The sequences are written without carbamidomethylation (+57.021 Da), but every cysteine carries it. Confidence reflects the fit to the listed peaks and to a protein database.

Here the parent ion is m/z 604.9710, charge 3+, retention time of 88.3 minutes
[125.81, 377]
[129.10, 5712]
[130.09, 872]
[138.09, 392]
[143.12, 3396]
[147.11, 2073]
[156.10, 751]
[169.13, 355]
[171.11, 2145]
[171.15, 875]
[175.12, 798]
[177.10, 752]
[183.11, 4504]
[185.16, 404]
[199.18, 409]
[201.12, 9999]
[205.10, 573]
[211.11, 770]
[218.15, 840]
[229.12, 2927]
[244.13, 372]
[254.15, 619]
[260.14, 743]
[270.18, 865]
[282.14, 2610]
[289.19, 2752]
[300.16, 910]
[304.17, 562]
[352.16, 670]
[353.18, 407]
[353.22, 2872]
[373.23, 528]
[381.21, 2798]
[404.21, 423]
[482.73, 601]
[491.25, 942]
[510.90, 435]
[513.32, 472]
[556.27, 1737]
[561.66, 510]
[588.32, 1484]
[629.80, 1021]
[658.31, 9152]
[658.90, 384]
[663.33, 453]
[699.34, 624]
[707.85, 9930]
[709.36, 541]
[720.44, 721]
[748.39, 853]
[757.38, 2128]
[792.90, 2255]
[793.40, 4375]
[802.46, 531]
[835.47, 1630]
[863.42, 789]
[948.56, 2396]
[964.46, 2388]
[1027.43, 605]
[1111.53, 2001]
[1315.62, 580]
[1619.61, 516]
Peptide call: EVAVVGFFTDKESDAAK
Probability correct: 99%
PTMs: none
Error: -1.6 ppm
Protein's organism: Nematostella vectensis
Observed mass: 1811.891 Da
Explained peaks: y(1) = 147.11, y(2) = 218.15, y(3) = 289.19, y(4) = 404.21, y(5) = 491.25, y(7) = 748.39, y(8) = 863.42, y(9) = 964.46, y(9)(2+) = 482.73, y(10) = 1111.53, y(10)(2+) = 556.27, y(11)(2+) = 629.80, y(12) = 1315.62, y(12)(2+) = 658.31, y(13)(2+) = 707.85, y(14)(2+) = 757.38, y(15)(2+) = 792.90, b(2) = 229.12, b(3) = 300.16, y(1)-18 = 129.10, y(1)-17 = 130.09, b(2)-18 = 211.11, b(3)-18 = 282.14, b(4)-18 = 381.21, a(2) = 201.12, VA-28 internal = 143.12, VA internal = 171.11, GF-28 internal = 177.10, GF internal = 205.10, DK internal = 244.13, VAV internal = 270.18, VGF internal = 304.17, GFF internal = 352.16

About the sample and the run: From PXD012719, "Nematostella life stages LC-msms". The sample was taken from Nematostella vectensis. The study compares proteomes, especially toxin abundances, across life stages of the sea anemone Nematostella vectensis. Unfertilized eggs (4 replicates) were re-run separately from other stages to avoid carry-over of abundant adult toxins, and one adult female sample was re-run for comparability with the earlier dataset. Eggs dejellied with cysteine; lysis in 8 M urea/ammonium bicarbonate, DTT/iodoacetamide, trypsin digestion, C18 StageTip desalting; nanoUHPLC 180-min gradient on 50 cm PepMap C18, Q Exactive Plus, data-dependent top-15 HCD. Digestion was done with trypsin. Method used for fragmentation: HCD.